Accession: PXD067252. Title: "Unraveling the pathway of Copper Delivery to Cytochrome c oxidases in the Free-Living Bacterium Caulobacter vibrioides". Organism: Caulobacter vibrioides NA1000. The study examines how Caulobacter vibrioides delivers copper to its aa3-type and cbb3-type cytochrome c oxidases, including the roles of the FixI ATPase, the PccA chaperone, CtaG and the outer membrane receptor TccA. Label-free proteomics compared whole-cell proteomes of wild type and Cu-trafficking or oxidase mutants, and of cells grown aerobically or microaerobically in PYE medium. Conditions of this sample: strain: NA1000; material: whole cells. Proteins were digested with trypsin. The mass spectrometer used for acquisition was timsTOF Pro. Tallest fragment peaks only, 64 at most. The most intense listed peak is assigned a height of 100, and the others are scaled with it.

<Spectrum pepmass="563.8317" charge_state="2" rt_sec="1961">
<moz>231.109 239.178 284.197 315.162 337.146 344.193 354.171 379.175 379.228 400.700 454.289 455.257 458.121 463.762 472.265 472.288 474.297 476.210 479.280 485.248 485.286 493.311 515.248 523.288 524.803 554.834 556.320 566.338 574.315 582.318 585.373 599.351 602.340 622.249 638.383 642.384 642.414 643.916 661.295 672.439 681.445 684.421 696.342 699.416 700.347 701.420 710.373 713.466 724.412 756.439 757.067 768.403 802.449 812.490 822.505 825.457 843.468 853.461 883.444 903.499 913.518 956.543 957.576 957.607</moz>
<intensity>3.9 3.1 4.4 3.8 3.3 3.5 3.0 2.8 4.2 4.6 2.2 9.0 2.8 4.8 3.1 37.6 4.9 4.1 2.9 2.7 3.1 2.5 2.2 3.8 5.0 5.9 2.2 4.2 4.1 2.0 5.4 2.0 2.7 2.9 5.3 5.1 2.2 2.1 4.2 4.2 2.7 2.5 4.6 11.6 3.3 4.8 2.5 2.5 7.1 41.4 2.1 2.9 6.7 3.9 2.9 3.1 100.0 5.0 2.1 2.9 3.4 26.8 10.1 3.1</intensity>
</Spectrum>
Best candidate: AVLSGGGLPTVR (confidence 0.99)
PTMs: none; Theoretical neutral mass: 1125.6506 Da; Mass error: -1.6 ppm; Share of listed intensity explained: 57%; Bonds covered: 7 of 11
Assigned peaks: 472.288 y4, 585.373 y5, 642.384 y6, 699.416 y7, 756.439 y8, 843.468 y9, 956.543 y10, 284.197 b3, 455.257 y4-NH3, 825.457 y9-H2O, 554.834 precursor-H2O++